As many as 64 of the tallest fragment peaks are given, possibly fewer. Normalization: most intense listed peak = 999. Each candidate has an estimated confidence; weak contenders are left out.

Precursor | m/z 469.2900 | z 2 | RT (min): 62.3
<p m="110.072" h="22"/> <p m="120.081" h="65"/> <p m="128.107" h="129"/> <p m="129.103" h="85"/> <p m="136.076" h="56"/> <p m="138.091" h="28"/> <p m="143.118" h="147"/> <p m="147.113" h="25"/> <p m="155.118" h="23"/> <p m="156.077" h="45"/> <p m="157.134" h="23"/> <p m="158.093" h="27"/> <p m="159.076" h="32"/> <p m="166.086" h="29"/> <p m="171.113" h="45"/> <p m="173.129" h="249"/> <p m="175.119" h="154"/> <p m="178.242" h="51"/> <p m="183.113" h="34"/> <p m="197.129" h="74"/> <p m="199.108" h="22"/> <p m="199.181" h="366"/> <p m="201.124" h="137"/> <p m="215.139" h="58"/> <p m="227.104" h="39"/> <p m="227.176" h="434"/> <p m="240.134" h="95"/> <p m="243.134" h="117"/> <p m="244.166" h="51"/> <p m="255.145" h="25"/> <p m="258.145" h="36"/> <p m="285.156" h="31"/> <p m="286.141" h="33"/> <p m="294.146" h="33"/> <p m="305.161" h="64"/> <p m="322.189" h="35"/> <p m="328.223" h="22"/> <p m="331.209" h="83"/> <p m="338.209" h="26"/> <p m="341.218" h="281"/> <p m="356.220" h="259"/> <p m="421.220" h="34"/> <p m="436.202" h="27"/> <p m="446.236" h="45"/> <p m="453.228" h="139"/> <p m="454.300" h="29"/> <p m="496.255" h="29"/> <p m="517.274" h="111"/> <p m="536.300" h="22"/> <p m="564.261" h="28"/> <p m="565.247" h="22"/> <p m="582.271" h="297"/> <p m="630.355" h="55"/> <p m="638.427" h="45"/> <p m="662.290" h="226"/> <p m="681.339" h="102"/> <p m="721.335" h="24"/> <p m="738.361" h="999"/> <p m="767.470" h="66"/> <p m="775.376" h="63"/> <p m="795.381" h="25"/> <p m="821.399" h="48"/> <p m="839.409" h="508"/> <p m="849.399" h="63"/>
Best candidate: GLEALLPPK
Probability correct: 0.90
Close rivals: -
Mods: none
Chemical formula: C44H76N10O12
Calculated mass: 936.5644 Da
Precursor error: +1.1 ppm
Explained intensity: 12%
Backbone bonds with an ion: 6 of 8
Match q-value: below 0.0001
Precursor neutral mass: 936.565 Da
Fragment assignments: 341.218 (y3+) | 143.118 (a2+) | 129.103 (y1-H2O+) | 767.470 (y7+) | 244.166 (y2+) | 171.113 (b2+) | 638.427 (y6+) | 454.300 (y4+) | 147.113 (y1+)

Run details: Taxon: Moorella thermoacetica ATCC 39073. Sample conditions: strain: ATCC 39073. The proteins had been digested by trypsin. Spectra were recorded on Orbitrap Fusion Lumos using HCD fragmentation.